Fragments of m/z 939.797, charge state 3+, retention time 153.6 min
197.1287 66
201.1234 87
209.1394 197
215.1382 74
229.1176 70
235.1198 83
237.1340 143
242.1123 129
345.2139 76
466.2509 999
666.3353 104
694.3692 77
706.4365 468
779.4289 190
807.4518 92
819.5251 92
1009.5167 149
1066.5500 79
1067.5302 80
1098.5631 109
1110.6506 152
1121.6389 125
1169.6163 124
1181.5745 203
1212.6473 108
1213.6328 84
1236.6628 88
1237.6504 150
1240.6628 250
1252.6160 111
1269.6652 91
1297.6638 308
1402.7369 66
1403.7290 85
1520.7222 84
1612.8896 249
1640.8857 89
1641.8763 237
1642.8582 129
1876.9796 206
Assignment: RTFFNIFTAAAGPGNADC[Carbamidomethyl]VILDPHGR
Chance of being right: 0.90
Molecular formula: C125H189N37O36S
Calculated monoisotopic mass: 2816.3817 Da
Explained intensity: 51%
Bond coverage: 12 of 25
Precursor neutral mass: 2816.369 Da
Identified fragments:
466.25: y4
694.37: y6
807.45: y7
1066.55: y9
1181.57: y10
1252.62: y11
1520.72: y14
666.34: b5
779.43: b6
1098.56: b9
1169.62: b10
1240.66: b11
1297.66: b12
1067.53: y21-H2O²⁺
1009.52: b8-H2O
201.12: int. LD-CO
229.12: int. LD
235.12: int. PH

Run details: Derived from Schistosoma mansoni. Sample conditions: material: male posterior third (back end); time: adult, 45 days after mouse infection; sex: male. Digestion: trypsin.